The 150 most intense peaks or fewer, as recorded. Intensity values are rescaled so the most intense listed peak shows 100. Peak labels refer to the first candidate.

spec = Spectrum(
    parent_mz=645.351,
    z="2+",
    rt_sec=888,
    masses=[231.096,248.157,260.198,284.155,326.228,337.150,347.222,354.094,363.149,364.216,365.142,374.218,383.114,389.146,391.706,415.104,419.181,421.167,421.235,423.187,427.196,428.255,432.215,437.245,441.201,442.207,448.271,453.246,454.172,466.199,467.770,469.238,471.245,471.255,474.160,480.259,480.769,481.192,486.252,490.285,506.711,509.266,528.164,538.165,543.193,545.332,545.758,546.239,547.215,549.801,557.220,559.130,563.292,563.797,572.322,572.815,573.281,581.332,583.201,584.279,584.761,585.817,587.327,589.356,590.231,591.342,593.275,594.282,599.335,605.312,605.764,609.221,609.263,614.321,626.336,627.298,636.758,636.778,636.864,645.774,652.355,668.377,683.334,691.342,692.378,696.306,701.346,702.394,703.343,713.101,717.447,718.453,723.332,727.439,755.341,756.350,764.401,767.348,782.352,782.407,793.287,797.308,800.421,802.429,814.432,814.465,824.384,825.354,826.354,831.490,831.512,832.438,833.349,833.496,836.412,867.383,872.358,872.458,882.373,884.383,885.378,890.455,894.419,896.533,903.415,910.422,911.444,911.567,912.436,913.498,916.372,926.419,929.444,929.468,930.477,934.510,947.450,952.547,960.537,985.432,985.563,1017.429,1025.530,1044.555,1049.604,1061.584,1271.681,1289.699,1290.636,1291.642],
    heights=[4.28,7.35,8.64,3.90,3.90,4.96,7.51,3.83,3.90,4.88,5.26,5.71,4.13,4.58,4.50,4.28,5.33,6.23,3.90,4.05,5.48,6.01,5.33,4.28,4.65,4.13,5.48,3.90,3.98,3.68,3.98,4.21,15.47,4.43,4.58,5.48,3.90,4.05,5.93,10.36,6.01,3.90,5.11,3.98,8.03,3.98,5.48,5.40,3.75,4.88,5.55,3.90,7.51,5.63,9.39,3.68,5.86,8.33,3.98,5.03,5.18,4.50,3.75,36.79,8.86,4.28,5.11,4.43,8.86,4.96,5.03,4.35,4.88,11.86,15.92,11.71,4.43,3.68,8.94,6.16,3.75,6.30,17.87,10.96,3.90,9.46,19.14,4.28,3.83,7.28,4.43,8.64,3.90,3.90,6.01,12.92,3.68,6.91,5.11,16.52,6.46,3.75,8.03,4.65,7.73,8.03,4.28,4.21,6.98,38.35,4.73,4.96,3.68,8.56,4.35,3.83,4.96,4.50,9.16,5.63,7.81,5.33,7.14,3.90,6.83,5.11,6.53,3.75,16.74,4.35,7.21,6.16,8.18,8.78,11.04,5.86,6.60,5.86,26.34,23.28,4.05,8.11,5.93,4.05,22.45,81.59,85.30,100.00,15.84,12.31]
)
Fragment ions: 248.16 y2, 391.71 b7-18^2, 441.20 b4-18, 471.26 int ENKV, 480.77 y8^2, 490.29 y4, 563.29 b10-18^2, 563.80 b10-18^2 13C, 572.32 y5-17, 589.36 y5, 683.33 b6-18, 701.35 b6, 717.45 y6, 782.41 b7-18, 800.42 b7, 814.47 y7-17, 831.49 y7, 911.44 b8-18, 912.44 b8-17, 929.47 b8, 960.54 y8, 1025.53 b9-17, 1044.56 y9-17, 1061.58 y9, 1289.70 precursor
First choice: EVTENKVEITK
Probability: 99%
Elemental formula: C55H96N14O21
Theoretical neutral mass: 1288.6874 Da
Bond coverage: 8 of 10
Measured neutral mass: 1288.687 Da
Order taken from the database: E1-V2, T10-K11

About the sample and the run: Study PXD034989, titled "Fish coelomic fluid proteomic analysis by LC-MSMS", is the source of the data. Protease used: trypsin. Tandem mass spectra were obtained on timsTOF Pro.